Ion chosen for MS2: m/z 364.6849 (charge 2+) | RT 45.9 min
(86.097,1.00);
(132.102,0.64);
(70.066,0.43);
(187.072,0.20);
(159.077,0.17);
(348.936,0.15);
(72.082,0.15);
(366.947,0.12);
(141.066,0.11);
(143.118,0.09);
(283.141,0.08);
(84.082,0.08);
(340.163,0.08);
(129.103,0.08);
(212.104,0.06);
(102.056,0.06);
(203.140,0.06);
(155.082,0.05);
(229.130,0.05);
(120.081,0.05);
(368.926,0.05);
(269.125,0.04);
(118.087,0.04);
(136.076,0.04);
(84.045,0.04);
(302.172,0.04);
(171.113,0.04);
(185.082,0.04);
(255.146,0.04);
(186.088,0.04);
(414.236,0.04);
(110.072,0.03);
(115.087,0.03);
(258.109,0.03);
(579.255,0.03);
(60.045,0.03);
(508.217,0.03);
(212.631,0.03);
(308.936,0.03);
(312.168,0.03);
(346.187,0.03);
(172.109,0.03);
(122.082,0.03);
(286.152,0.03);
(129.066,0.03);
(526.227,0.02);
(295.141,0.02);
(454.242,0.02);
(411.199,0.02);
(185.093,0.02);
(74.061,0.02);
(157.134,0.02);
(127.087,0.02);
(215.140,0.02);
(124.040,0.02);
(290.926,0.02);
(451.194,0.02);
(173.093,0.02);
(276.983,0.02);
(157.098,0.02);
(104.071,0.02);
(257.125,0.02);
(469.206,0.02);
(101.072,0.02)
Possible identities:
1) GEAGPGGAL: 0.98
Molecular formula: C30H49N9O12
Calculated monoisotopic mass: 727.3501 Da
Precursor error: +7.1 ppm
Intensity explained: 63%
Bond coverage: 6 of 8
Organism: Homo sapiens
Neutral mass: 727.355 Da
Order not shown by the fragments: G1-E2, P5-G6
Peaks accounted for: 70.07 -> imm(P); 84.05 -> imm(E-H2O); 86.10 -> imm(L/I); 101.07 -> int AG-CO; 102.06 -> imm(E); 127.09 -> int GP-CO; 129.07 -> int AG; 132.10 -> y1; 155.08 -> int GP; 159.08 -> a2; 186.09 -> int GGA; 187.07 -> b2; 203.14 -> y2; 212.10 -> int GPG; 258.11 -> b3; 269.13 -> int GPGG; 283.14 -> int AGPG; 414.24 -> y5; 451.19 -> b6-H2O; 469.21 -> b6; 508.22 -> b7-H2O; 526.23 -> b7; 579.26 -> b8-H2O

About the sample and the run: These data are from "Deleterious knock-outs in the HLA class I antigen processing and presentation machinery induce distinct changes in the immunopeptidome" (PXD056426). The biological material was derived from Homo sapiens. Sample details: strain: HAP1; material: cultured cells; extract: HLA class I immunopeptides (W6/32 immunoprecipitation). Keep in mind that nobody digested this sample with a protease before measuring it. How were the spectra acquired? On Q Exactive HF, using HCD.